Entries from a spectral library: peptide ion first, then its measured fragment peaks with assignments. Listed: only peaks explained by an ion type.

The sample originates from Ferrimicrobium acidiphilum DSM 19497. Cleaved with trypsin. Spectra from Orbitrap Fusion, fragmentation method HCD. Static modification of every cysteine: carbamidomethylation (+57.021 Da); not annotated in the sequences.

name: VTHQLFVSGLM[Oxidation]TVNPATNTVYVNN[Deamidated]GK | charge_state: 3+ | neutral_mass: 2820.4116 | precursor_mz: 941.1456
  231.080=5 (internal-M[Oxidation]T-H2O)
  249.090=6 (internal-M[Oxidation]T)
  319.163=8 (y3)
  433.206=22 (y4)
  532.276=11 (y5)
  579.328=15 (b5)
  615.320=13 (b11++)
  630.813=6 (y12-H2O++)
  631.314=15 (y12-NH3++)
  639.824=39 (y12++)
  656.844=30 (b12-H2O++)
  665.849=12 (b12++)
  687.841=7 (y13-H2O++)
  695.340=31 (y6)
  696.845=16 (y13++)
  706.373=9 (b13-H2O++)
  706.879=10 (b13-NH3++)
  715.378=7 (b13++)
  726.396=19 (b6)
  763.388=5 (b14-H2O++)
  772.400=11 (b14++)
  794.404=14 (y7)
  825.463=33 (b7)
  895.465=11 (y8)
  912.493=11 (b8)
  969.508=9 (b9)
  1009.500=17 (y9)
  1082.599=17 (b10)
  1110.545=25 (y10)
  1181.579=10 (y11)
  1229.644=15 (b11)
  1260.619=9 (y12-H2O)
  1261.610=11 (y12-NH3)
  1278.635=100 (y12)
  1312.665=7 (b12-H2O)
  1330.682=11 (b12)
  1375.667=12 (y13-NH3)
  1392.680=70 (y13)
  1411.745=7 (b13-H2O)
  1429.753=13 (b13)
  1491.749=6 (y14)
  1543.791=16 (b14)
  1544.801=18 (b14 isotope)
  1592.816=7 (y15)
END
Est. probability: 0.95